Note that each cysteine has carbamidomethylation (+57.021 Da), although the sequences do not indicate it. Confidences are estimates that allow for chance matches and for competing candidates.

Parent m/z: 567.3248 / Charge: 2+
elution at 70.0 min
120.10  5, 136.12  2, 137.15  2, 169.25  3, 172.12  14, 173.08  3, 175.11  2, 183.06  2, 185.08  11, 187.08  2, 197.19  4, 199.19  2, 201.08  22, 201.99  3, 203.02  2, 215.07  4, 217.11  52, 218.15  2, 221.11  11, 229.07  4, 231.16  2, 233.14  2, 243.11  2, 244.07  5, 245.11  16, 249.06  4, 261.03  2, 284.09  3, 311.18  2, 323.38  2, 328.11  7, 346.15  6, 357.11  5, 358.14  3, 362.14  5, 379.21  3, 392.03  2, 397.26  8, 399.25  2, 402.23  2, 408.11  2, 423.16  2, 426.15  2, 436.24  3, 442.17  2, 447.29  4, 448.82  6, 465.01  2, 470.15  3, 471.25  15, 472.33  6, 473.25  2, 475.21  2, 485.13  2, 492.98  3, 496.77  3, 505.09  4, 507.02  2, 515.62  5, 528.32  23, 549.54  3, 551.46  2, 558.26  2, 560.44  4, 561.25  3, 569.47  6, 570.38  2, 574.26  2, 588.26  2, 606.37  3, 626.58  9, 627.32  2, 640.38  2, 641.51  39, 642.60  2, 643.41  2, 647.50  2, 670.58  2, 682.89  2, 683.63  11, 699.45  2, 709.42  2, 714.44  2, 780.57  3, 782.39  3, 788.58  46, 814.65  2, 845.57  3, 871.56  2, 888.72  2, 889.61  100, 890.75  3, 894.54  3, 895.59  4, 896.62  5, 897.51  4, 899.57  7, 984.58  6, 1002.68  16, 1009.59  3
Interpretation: MLTFLMLVR(+10)
Certainty: 0.99
Runners-up: -
PTMs: a heavy SILAC label on R9; Chemical formula: C46[13C]6H90N8[15N]4O11S2; Monoisotopic mass: 1132.6376 Da; Matched intensity: 54%; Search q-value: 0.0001; Protein match: Cullin-associated NEDD8-dissociated protein 1 (CAND1, Q86VP6); Residues: 1121-1129; Protein's organism: Homo sapiens; Observed mass: 1132.635 Da
Explained peaks: y1 (185.08), y2 (284.09), y3 (397.26), y4 (528.32), y5 (641.51), y6 (788.58), y7 (889.61), y8 (1002.68), b2 (245.11), b3 (346.15), b5 (606.37), y7-H2O (871.56), y8-H2O (984.58), b3-H2O (328.11), b4-H2O (475.21), b5-H2O (588.26), a2 (217.11), a6 (709.42), F immonium (120.10), y5 isotope (642.60), y7 isotope (890.75)

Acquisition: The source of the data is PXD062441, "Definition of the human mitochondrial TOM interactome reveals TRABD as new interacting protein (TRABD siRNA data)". Organism of origin: Homo sapiens. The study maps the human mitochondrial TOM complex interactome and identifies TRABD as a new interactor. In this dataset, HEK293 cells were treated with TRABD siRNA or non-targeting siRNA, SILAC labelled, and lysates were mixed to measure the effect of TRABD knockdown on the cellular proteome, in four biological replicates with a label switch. Sample conditions: strain: HEK293 Flp-In T-REx; material: whole cell lysate; medium: SILAC DMEM high glucose with 10% dialyzed FBS; time: 72 h after siRNA transfection; silac mix: TRABD siRNA versus non-targeting siRNA. Protease: trypsin. Which instrument and fragmentation? Orbitrap Ascend and HCD. Low-resolution MS/MS; allow 0.5 m/z on fragment masses.